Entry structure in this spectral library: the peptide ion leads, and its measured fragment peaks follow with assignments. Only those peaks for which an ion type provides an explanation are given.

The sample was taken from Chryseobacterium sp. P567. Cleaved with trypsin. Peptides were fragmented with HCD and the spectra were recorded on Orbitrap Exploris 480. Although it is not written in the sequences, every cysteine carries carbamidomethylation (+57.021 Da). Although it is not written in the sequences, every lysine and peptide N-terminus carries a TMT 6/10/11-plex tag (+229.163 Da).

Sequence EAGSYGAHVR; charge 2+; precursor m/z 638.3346
110.0710 100 Imm-H
158.0923 8 y(1)-NH3
175.1188 75 y(1)
230.1700 62 whole tag
237.1343 9 internal HV
274.1872 26 y(2)
331.2182 19 a(1)
359.2131 40 b(1)
394.2196 15 y(3)-NH3
430.2491 9 b(2)
501.7455 59 b(8)++
551.2787 18 b(9)++
574.3029 11 b(4)
629.3295 34 precursor-H2O++
629.8235 48 precursor-NH3++
737.3660 11 b(5)
794.3870 29 b(6)
837.4324 17 a(7)
846.4209 25 y(8)
865.4240 96 b(7)
917.4571 54 y(9)
974.4861 13 a(8)
1002.4816 25 b(8)
Posterior probability: 99%

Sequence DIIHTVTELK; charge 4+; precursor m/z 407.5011
110.0711 23 Imm-H
230.1700 14 whole tag
345.1973 4 b(1)
354.7157 27 b(4)++
376.2756 100 y(1)
396.2342 28 b(5)-H2O++
405.2395 29 b(5)++
445.7684 11 b(6)-H2O++
454.7732 6 b(6)++
458.2814 10 b(2)
489.3596 17 y(2)
496.2924 30 b(7)-H2O++
505.2956 4 b(7)++
560.8129 5 b(8)-H2O++
569.8180 3 b(8)++
571.3649 29 b(3)
600.3900 3 y(3)-H2O
708.4243 7 b(4)
Posterior probability: 99%